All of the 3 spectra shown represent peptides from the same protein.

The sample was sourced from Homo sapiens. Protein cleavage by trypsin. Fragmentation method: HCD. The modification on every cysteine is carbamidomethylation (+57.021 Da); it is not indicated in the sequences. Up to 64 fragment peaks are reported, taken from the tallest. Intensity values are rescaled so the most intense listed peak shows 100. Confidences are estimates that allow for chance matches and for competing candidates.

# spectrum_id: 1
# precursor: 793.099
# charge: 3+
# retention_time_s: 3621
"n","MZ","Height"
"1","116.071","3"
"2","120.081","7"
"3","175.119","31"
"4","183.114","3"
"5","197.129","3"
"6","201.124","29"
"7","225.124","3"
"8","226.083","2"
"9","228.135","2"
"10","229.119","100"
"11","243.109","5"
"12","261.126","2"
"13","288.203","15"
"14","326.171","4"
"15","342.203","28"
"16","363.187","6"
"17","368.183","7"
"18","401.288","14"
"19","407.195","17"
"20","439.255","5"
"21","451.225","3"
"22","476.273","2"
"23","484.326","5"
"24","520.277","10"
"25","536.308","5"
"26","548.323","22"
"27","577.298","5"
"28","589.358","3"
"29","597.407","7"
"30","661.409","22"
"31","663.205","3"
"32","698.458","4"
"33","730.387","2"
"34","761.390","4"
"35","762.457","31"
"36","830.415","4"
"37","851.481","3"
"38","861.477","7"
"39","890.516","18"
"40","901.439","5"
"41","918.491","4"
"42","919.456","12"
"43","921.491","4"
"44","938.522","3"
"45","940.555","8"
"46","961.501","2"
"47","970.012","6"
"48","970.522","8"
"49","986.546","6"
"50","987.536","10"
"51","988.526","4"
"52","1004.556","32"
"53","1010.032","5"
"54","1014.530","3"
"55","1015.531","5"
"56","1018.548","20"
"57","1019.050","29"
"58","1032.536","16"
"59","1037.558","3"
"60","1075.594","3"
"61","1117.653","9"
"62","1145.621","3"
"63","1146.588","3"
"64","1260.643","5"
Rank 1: VELPPPDLGPSSALNQTLM[+15.9949]LLR
Match probability: 0.99
Fragment matches:
175.119: y1
201.124: a2
228.135: internal-LN
229.119: b2
243.109: internal-NQ
261.126: internal-LM[+15.9949]
288.203: y2
326.171: internal-PDL
342.203: b3
401.288: y3
407.195: internal-PPPD
439.255: b4
484.326: y4-CH4SO
520.277: internal-PPPDL
536.308: b5
548.323: y4
577.298: internal-PPPDLG
597.407: y5-CH4SO
661.409: y5
698.458: y6-CH4SO
762.457: y6
861.477: b8
890.516: y7
918.491: b9
921.491: y17 2+
940.555: y8-CH4SO
961.501: y18-NH3 2+
970.012: y18 2+
970.522: y18 2+ M+1
986.546: y8-H2O
987.536: y8-NH3
1004.556: y8
1010.032: y19-NH3 2+
1018.548: y19 2+
1019.050: y19 2+ M+1
1117.653: y9
1260.643: b13

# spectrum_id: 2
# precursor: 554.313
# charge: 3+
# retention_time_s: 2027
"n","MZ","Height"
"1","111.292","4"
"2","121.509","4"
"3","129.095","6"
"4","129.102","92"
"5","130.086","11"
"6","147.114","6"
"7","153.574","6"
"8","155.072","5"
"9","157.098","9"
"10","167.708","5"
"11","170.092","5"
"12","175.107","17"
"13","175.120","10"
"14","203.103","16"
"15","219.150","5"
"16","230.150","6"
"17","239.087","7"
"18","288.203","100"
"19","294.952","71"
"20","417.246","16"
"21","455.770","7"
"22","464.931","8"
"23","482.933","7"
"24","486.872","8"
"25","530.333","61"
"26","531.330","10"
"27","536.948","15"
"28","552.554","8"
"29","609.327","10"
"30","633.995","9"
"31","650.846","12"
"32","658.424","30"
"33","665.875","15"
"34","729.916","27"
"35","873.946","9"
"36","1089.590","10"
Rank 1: TTKLQSESQKLEIR
Match probability: 0.99
Fragment matches:
157.098: b3-H2O 2+
175.107: a2
175.120: y1
203.103: b2
230.150: internal-TK
288.203: y2
417.246: y3
530.333: y4
609.327: y10 2+
658.424: y5
665.875: y11 2+
729.916: y12 2+
1089.590: y9

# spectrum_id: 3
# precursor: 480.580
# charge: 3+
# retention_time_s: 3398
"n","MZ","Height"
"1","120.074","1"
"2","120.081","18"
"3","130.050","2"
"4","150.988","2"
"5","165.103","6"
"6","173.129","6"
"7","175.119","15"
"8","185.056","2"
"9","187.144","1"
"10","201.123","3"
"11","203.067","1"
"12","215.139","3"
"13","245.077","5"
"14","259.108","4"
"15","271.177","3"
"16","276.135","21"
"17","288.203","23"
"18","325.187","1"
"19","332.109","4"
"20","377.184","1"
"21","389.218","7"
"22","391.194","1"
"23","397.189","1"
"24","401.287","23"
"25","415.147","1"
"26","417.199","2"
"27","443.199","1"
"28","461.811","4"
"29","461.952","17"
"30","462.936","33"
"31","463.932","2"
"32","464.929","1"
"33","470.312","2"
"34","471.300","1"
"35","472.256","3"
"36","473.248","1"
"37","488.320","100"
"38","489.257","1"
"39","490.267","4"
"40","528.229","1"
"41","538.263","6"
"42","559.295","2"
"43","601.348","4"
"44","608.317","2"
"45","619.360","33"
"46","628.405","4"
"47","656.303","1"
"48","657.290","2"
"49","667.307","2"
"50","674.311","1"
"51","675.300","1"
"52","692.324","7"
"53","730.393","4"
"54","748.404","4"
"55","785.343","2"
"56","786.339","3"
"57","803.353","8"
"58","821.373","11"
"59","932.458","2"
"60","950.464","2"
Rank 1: FQLTSDEMSLLR
Match probability: 0.99
Fragment matches:
120.081: Imm-F
173.129: internal-SL-CO
175.119: y1
185.056: internal-SD-H2O
187.144: internal-LT-CO
201.123: internal-SL
203.067: internal-SD
215.139: internal-LT
245.077: internal-DE
259.108: b2-NH3
271.177: y2-NH3
276.135: b2
288.203: y2
332.109: internal-SDE
389.218: b3
401.287: y3
417.199: internal-LTSD
470.312: y4-H2O
472.256: b4-H2O
488.320: y4
490.267: b4
601.348: y5-H2O
619.360: y5
674.311: b6-H2O
675.300: b6-NH3
692.324: b6
730.393: y6-H2O
748.404: y6
803.353: b7-H2O
821.373: b7
932.458: y8-H2O
950.464: y8

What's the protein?
Conserved oligomeric Golgi complex subunit 6 (COG6, Q9Y2V7).

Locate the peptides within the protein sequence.
TTKLQSESQKLEIR (136-149), FQLTSDEMSLLR (160-171), VELPPPDLGPSSALNQTLMLLR (429-450).

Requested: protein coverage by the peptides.
The peptides include 48 of the 657 residues of the protein (7%).